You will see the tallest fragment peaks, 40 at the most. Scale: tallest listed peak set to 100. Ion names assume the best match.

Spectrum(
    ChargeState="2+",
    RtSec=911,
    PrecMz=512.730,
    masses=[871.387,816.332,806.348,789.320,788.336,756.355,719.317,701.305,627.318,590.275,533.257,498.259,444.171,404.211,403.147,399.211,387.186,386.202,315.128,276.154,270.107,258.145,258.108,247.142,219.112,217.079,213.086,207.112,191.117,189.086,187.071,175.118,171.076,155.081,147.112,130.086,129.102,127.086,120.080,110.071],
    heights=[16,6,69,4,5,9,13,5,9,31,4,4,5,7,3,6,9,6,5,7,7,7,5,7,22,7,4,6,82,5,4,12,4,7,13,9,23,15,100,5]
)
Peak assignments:
ion	m/z
y1	147.112
y2	276.154
y3	404.211
y4	533.257
y5	590.275
y6	719.317
y7	806.348
b2	219.112
y1-18	129.102
y1-17	130.086
y2-18	258.145
y3-18	386.202
y3-17	387.186
y6-18	701.305
y7-18	788.336
y7-17	789.320
a2	191.117
internal-EG	187.071
internal-SE-28	189.086
internal-SE	217.079
internal-EQ	258.108
internal-GEQ	315.128
internal-EGEQ	444.171
immonium F	120.080
Candidate peptides:
#1 AFSEGEQEK: 99%
Modifications: none | Intensity explained: 78% | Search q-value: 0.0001 | Measured neutral mass: 1023.445 Da | Order taken from the database: A1-F2

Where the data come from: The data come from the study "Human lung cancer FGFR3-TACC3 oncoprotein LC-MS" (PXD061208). The sample originates from Homo sapiens. The sample: strain: A549; material: cell lysate immunoprecipitate; extract: anti-FLAG immunoprecipitation. Protease: trypsin. The mass spectrometer used was Orbitrap Exploris 480, with HCD as the fragmentation method.